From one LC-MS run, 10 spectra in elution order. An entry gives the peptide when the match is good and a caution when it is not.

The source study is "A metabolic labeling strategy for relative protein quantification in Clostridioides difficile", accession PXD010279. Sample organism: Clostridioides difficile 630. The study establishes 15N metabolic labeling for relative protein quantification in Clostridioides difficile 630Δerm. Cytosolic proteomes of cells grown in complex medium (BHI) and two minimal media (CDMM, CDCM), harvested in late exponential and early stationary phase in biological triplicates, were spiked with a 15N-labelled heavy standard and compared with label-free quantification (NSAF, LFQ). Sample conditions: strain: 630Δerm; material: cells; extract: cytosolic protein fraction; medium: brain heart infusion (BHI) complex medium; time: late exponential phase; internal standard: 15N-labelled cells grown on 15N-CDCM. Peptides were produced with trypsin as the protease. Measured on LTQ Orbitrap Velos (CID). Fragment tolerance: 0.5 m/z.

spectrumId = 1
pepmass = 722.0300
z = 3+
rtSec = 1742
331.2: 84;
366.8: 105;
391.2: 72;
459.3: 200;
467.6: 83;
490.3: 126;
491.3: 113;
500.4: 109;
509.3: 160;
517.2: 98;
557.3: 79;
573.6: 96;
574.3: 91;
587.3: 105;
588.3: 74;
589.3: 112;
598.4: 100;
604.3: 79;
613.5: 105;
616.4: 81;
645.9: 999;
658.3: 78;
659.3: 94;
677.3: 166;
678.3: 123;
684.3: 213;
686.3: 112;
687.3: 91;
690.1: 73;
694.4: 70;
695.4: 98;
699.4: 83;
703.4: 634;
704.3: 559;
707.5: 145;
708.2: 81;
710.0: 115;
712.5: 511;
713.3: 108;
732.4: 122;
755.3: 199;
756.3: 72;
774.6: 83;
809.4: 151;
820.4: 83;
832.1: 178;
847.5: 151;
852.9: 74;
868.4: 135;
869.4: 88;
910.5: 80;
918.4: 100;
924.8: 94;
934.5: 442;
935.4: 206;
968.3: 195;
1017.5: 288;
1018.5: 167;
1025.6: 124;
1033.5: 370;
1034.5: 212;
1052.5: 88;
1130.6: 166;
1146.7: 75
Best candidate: IDSGKDTSNVIVSDGTDKPSK picked at isotope +1 (confident, 99%)
Share of listed intensity explained: 50%
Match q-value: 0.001
Fragment assignments:
  331.2 y(3)
  459.3 y(4)
  574.3 y(5)
  732.4 y(7)
  366.8 y(7)++
  847.5 y(8)
  934.5 y(9)
  1033.5 y(10)
  517.2 y(10)++
  1146.7 y(11)
  774.6 y(15)++
  832.1 y(16)++
  924.8 y(18)++
  968.3 y(19)++
  645.9 y(19)+++
  1025.6 y(20)++
  616.4 b(6)
  918.4 b(9)
  1017.5 b(10)
  509.3 b(10)++
  1130.6 b(11)
  852.9 b(17)++
  658.3 y(6)-NH3
  500.4 b(10)-H2O++
  707.5 b(14)-H2O++
  935.4 y(9) iso1
  1018.5 b(10) iso1
  1034.5 y(10) iso1

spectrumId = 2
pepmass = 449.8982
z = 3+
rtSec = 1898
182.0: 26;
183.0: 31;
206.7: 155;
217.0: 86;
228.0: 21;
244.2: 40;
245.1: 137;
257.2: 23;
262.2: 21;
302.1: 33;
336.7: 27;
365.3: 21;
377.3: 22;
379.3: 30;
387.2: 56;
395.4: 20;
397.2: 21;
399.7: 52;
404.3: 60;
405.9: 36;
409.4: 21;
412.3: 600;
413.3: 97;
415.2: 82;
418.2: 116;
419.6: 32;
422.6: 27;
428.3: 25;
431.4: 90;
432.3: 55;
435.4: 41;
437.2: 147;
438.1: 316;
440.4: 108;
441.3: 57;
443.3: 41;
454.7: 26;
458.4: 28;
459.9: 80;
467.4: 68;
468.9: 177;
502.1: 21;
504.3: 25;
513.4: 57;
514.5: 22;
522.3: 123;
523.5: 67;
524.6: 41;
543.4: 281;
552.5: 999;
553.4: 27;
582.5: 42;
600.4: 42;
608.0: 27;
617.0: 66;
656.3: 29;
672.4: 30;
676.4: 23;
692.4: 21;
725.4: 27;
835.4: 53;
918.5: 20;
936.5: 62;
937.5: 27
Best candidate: N[+0.9840]EGIKEYTPAPK (confident, 98%)
Share of listed intensity explained: 64%
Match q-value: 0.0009
Fragment assignments:
  244.2 y(2)
  412.3 y(4)
  206.7 y(4)++
  513.4 y(5)
  676.4 y(6)
  467.4 y(8)++
  552.5 y(10)++
  617.0 y(11)++
  245.1 b(2)
  302.1 b(3)
  415.2 b(4)
  543.4 b(5)
  672.4 b(6)
  336.7 b(6)++
  835.4 b(7)
  418.2 b(7)++
  936.5 b(8)
  468.9 b(8)++
  228.0 b(2)-NH3
  397.2 b(4)-H2O
  918.5 b(8)-H2O
  459.9 b(8)-H2O++
  217.0 a(2)
  413.3 y(4) iso1
  514.5 y(5) iso1
  937.5 b(8) iso1

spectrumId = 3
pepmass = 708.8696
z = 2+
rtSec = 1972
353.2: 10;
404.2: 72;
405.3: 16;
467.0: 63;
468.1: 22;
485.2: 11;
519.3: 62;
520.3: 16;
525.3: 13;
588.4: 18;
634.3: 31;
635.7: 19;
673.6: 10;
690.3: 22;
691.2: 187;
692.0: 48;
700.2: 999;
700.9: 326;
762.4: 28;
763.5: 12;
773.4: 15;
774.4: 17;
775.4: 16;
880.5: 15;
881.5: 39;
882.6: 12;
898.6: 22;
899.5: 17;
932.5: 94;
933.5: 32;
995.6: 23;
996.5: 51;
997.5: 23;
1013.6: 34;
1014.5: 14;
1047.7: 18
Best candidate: QLQDGLKDN[+0.9840]SIGK (confident, 99%)
Share of listed intensity explained: 68%
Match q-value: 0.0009
Fragment assignments:
  404.2 y(4)
  519.3 y(5)
  634.3 y(6)
  762.4 y(7)
  932.5 y(9)
  467.0 y(9)++
  898.6 b(8)
  1013.6 b(9)
  881.5 b(8)-NH3
  995.6 b(9)-H2O
  996.5 b(9)-NH3
  700.2 precursor-H2O++
  405.3 y(4) iso1
  520.3 y(5) iso1
  763.5 y(7) iso1
  882.6 b(8)-NH3 iso1
  933.5 y(9) iso1
  997.5 b(9)-NH3 iso1
  1014.5 b(9) iso1

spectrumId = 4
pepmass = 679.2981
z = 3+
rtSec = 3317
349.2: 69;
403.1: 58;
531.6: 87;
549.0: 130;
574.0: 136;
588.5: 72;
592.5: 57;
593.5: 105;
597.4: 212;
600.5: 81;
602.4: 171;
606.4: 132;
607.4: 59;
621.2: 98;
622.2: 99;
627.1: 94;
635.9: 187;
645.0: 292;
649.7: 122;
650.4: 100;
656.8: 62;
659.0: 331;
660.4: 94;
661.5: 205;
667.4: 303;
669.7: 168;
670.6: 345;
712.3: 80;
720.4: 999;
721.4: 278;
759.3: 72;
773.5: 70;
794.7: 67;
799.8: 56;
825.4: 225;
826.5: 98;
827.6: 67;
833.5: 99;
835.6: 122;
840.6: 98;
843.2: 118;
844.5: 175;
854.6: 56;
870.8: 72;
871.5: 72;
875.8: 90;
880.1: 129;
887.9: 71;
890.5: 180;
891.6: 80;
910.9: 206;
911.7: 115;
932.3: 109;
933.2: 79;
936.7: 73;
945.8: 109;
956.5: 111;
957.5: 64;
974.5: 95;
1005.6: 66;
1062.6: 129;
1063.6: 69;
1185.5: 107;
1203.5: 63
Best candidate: EN[+0.9840]GHTVGFMGDGINDAAAMK (probable, 85%)
Share of listed intensity explained: 55%
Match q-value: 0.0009
Fragment assignments:
  349.2 y(3)
  606.4 y(6)
  720.4 y(7)
  833.5 y(8)
  890.5 y(9)
  1005.6 y(10)
  1062.6 y(11)
  597.4 y(12)++
  670.6 y(13)++
  974.5 b(9)
  574.0 b(11)++
  1203.5 b(12)
  602.4 b(12)++
  659.0 b(13)++
  773.5 b(15)++
  844.5 b(17)++
  880.1 b(18)++
  621.2 b(6)-H2O
  825.4 b(8)-H2O
  956.5 b(9)-H2O
  1185.5 b(12)-H2O
  593.5 b(12)-H2O++
  835.6 b(17)-H2O++
  607.4 y(6) iso1
  721.4 y(7) iso1
  826.5 b(8)-H2O iso1
  891.6 y(9) iso1
  1063.6 y(11) iso1

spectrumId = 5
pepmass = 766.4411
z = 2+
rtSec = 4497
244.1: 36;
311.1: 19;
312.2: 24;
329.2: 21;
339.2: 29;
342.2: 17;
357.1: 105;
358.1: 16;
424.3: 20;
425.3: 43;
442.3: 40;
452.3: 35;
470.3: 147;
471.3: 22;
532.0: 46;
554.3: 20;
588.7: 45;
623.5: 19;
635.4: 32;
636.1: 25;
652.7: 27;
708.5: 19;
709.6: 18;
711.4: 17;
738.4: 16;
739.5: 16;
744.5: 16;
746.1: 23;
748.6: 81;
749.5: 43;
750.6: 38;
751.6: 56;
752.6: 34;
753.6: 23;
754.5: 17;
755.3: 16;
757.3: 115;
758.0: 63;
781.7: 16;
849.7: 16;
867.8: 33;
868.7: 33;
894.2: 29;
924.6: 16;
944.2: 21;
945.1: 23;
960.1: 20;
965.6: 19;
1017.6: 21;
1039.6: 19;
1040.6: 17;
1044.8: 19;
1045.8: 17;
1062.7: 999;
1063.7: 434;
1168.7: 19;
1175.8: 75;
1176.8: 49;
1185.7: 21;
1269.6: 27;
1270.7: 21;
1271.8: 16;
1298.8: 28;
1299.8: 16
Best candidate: LN[+0.9840]GALPTIQYLISK (probable, 95%)
Share of listed intensity explained: 66%
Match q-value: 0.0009
Fragment assignments:
  623.5 y(5)
  751.6 y(6)
  1062.7 y(9)
  532.0 y(9)++
  1175.8 y(10)
  652.7 y(12)++
  357.1 b(4)
  470.3 b(5)
  1185.7 b(11)
  1298.8 b(12)
  339.2 b(4)-H2O
  452.3 b(5)-H2O
  757.3 precursor-H2O++
  358.1 b(4) iso1
  471.3 b(5) iso1
  752.6 y(6) iso1
  1063.7 y(9) iso1
  1176.8 y(10) iso1
  1299.8 b(12) iso1

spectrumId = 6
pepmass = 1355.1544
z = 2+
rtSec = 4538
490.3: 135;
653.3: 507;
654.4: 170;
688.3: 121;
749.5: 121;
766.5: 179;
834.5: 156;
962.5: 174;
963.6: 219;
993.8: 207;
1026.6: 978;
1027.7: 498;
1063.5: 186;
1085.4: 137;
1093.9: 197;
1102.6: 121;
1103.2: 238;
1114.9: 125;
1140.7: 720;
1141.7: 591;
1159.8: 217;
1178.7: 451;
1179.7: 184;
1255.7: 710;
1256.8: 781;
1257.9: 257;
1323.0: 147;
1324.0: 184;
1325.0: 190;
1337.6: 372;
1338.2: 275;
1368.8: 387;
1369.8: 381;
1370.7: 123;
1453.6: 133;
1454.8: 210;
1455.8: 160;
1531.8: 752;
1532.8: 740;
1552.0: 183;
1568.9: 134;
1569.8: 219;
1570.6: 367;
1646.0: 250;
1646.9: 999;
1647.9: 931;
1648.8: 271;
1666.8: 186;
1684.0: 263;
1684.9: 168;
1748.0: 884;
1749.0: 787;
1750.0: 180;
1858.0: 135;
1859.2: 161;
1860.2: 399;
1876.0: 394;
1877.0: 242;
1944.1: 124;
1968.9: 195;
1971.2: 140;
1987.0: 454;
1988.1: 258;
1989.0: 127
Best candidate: GYDGISIQQTN[+0.9840]YIDNPYIYETLK (probable, 90%); GYDGISIQQTNYIDN[+0.9840]PYIYETLK (unlikely, 5%)
The peaks do not settle the modification site.
Share of listed intensity explained: 68%
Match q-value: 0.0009
Fragment assignments (first sequence):
  490.3 y(4)
  653.3 y(5)
  766.5 y(6)
  1026.6 y(8)
  1140.7 y(9)
  1255.7 y(10)
  1368.8 y(11)
  1531.8 y(12)
  1646.9 y(13)
  1748.0 y(14)
  1876.0 y(15)
  1102.6 y(18)++
  834.5 b(8)
  962.5 b(9)
  1063.5 b(10)
  1178.7 b(11)
  1454.8 b(13)
  1569.8 b(14)
  1684.0 b(15)
  1944.1 b(17)
  749.5 y(6)-NH3
  1858.0 y(15)-H2O
  993.8 y(16)-H2O++
  688.3 b(7)-H2O
  1666.8 b(15)-NH3
  654.4 y(5) iso1
  1027.7 y(8) iso1
  1141.7 y(9) iso1
  1179.7 b(11) iso1
  1369.8 y(11) iso1
  1455.8 b(13) iso1
  1532.8 y(12) iso1
  1647.9 y(13) iso1
  1684.9 b(15) iso1
  1749.0 y(14) iso1
  1877.0 y(15) iso1

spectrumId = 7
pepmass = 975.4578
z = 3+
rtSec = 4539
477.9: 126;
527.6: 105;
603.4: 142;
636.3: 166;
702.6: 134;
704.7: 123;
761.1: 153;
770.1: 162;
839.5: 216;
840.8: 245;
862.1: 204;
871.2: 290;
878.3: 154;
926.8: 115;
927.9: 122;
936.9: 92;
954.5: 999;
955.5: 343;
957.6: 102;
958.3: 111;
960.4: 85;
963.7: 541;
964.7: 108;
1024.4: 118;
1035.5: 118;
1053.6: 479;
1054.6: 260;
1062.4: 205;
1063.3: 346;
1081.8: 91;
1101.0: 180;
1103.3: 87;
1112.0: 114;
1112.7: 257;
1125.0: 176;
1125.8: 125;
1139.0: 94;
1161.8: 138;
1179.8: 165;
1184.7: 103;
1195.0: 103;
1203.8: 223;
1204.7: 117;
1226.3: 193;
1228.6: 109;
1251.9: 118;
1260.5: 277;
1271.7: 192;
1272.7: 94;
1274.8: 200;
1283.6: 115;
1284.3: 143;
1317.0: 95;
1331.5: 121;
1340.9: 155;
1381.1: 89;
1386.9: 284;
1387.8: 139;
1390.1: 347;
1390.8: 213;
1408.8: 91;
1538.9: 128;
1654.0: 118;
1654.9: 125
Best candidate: EYILEDDRYNNIDSMVN[+0.9840]HVEDLVK (confident, 98%)
Share of listed intensity explained: 55%
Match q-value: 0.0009
Fragment assignments:
  603.4 y(5)
  702.6 y(6)
  839.5 y(7)
  954.5 y(8)
  477.9 y(8)++
  1053.6 y(9)
  527.6 y(9)++
  1184.7 y(10)
  1271.7 y(11)
  1386.9 y(12)
  1024.4 y(17)++
  1081.8 y(18)++
  1139.0 y(19)++
  1203.8 y(20)++
  840.8 y(21)+++
  770.1 b(12)++
  871.2 b(14)++
  1112.0 b(18)++
  1161.8 b(19)++
  1226.3 b(20)++
  1390.1 b(23)++
  761.1 b(12)-H2O++
  862.1 b(14)-H2O++
  1274.8 b(21)-H2O++
  878.3 b(7) or y(22)+++
  1283.6 b(21)++ or a(10)
  955.5 y(8) iso1
  1054.6 y(9) iso1
  1272.7 y(11) iso1
  1387.8 y(12) iso1

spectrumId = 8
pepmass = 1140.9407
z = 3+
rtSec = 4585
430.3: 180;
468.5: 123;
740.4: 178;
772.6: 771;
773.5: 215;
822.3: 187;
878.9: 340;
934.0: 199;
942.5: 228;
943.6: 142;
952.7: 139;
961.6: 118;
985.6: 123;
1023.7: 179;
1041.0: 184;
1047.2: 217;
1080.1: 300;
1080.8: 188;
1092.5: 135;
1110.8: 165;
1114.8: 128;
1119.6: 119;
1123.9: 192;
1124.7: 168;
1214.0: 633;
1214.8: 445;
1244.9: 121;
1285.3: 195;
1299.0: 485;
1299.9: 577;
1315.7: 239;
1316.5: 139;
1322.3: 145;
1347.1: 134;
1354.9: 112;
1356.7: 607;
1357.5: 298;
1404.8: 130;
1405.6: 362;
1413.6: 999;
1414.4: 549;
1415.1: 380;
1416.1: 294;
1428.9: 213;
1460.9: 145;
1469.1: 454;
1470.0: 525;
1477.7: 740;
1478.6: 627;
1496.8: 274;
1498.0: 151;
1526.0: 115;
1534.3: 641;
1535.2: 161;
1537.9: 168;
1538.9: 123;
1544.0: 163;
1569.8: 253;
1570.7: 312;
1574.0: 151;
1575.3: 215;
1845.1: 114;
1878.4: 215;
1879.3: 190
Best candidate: AIVALQNDGIESNLVQLVN[+0.9840]GKYQVIFYPEGK (probable, 90%)
Share of listed intensity explained: 39%
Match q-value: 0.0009
Fragment assignments:
  430.3 y(4)
  740.4 y(6)
  952.7 y(8)
  1428.9 y(12)
  1544.0 y(13)
  772.6 y(13)++
  878.9 y(15)++
  1214.0 y(21)++
  1299.0 y(23)++
  1356.7 y(24)++
  1413.6 y(25)++
  1477.7 y(26)++
  1534.3 y(27)++
  468.5 b(5)
  1537.9 b(15)
  942.5 y(16)++ or y(25)+++
  1080.8 y(9) or b(21)-H2O++
  1538.9 b(15) iso1

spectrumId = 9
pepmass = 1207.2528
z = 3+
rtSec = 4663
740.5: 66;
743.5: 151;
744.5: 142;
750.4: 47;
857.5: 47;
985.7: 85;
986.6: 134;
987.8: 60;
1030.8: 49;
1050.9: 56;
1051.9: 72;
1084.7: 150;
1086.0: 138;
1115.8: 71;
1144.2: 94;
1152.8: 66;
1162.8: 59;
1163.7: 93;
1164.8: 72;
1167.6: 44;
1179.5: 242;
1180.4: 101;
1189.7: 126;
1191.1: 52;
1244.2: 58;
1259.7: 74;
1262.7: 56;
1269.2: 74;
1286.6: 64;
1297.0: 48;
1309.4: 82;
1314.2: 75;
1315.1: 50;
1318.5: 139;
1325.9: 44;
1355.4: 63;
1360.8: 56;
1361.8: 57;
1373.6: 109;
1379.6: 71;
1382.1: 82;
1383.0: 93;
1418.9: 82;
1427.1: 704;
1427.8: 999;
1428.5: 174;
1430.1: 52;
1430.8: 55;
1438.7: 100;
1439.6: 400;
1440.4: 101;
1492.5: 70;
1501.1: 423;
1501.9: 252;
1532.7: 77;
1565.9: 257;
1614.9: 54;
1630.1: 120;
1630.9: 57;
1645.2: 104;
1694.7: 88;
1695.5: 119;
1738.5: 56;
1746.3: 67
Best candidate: TMEEEFPEGLVFTHPEGGLFTWVELPSN[+0.9840]LNAK (possible, 45%); TMEEEFPEGLVFTHPEGGLFTWVELPSNLN[+0.9840]AK (unlikely, 35%)
The peaks do not settle the modification site.
Fragment assignments (first sequence):
  857.5 y(8)
  986.6 y(9)
  1179.5 y(21)++
  1314.2 y(24)++
  1427.1 y(26)++
  1501.1 y(27)++
  1630.1 y(29)++
  1694.7 y(30)++
  1163.7 b(10)
  1262.7 b(11)
  1438.7 b(25)++
  1645.2 b(29)++
  1614.9 y(14)-H2O
  985.7 b(18)-H2O++
  1115.8 b(20)-H2O++
  987.8 y(9) iso1
  1164.8 b(10) iso1

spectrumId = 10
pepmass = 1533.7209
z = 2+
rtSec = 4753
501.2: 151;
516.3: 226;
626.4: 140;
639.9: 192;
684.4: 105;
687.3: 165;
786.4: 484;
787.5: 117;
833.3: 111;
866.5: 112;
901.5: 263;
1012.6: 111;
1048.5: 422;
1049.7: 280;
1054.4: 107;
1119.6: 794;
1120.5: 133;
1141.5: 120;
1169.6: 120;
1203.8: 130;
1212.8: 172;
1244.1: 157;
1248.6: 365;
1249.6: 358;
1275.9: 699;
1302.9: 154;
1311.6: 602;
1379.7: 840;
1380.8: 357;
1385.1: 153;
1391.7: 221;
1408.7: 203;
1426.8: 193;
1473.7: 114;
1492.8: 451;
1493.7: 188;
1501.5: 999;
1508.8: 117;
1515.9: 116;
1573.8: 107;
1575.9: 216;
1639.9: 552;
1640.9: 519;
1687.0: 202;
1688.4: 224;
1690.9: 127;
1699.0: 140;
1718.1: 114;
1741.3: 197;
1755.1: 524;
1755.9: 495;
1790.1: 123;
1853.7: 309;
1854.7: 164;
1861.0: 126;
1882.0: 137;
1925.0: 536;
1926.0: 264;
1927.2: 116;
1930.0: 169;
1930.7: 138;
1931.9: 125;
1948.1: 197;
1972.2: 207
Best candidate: TPVFAPATVQEAVDM[+15.9949]IMEAFDVADYYR picked at isotope +1 (confident, 99%)
Share of listed intensity explained: 67%
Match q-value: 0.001
Fragment assignments:
  501.2 y(3)
  687.3 y(5)
  786.4 y(6)
  901.5 y(7)
  1048.5 y(8)
  1119.6 y(9)
  1248.6 y(10)
  1379.7 y(11)
  1492.8 y(12)
  1639.9 y(13)
  1755.1 y(14)
  1853.7 y(15)
  1925.0 y(16)
  1275.9 y(22)++
  1385.1 y(24)++
  516.3 b(5)
  684.4 b(7)
  1012.6 b(10)
  1212.8 b(12)
  1426.8 b(14)
  1573.8 b(15)
  1687.0 b(16)
  866.5 b(9)-H2O
  1408.7 b(14)-H2O
  1930.0 b(18)-NH3
  1141.5 b(11) or y(19)++
  787.5 y(6) iso1
  1049.7 y(8) iso1
  1120.5 y(9) iso1
  1249.6 y(10) iso1
  1380.8 y(11) iso1
  1493.7 y(12) iso1
  1640.9 y(13) iso1
  1755.9 y(14) iso1
  1854.7 y(15) iso1
  1926.0 y(16) iso1